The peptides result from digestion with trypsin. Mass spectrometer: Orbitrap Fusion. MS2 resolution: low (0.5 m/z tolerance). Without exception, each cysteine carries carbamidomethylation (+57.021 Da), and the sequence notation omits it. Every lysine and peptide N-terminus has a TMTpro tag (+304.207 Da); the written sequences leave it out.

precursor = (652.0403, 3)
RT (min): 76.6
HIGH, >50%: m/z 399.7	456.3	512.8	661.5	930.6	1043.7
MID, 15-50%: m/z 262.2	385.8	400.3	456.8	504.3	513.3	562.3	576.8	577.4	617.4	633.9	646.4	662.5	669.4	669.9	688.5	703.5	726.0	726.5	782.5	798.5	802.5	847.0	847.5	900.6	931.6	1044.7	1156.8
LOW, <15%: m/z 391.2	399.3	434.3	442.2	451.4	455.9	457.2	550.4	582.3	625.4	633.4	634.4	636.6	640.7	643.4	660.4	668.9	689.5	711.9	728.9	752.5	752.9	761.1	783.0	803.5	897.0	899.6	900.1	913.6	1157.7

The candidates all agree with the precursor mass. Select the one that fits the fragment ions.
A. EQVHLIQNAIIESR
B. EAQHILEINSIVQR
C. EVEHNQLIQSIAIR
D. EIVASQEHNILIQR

A; EQVHLIQNAIIESR. In terms of matched b and y ions, the counts are 23 for A, 6 for B, 9 for C and 3 for D.

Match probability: 0.99
Matched peaks:
- 262.2: y2
- 391.2: y3
- 399.7: b4 2+
- 434.3: b1
- 456.3: b5 2+
- 504.3: y4
- 512.8: b6 2+
- 562.3: b2
- 576.8: b7 2+
- 617.4: y5
- 633.4: a3
- 633.9: b8 2+
- 643.4: b3-H2O
- 646.4: prec-H2O 3+
- 660.4: b9-H2O 2+
- 661.5: b3
- 662.5: b3 13C
- 669.4: b9 2+
- 688.5: y6
- 689.5: y6 13C
- 726.0: b10 2+
- 761.1: y13 2+
- 782.5: b11 2+
- 798.5: b4
- 802.5: y7
- 803.5: y7 13C
- 847.0: b12 2+
- 913.6: y8-NH3
- 930.6: y8
- 931.6: y8 13C
- 1043.7: y9
- 1044.7: y9 13C
- 1156.8: y10
- 1157.7: y10 13C